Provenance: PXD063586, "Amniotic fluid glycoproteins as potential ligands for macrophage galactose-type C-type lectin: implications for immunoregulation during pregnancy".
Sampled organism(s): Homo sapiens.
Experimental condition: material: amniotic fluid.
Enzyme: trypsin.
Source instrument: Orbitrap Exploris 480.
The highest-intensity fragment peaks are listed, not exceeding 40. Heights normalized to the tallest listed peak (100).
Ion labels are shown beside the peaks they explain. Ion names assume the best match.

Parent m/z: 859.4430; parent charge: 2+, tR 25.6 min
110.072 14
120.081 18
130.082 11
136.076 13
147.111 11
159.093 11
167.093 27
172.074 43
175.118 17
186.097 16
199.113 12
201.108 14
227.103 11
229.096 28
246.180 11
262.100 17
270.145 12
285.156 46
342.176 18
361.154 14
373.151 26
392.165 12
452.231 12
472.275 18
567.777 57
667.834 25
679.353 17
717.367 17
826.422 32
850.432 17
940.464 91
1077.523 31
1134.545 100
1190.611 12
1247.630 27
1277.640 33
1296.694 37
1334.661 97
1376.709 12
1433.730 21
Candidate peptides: none found
Neutral mass: 1716.871 Da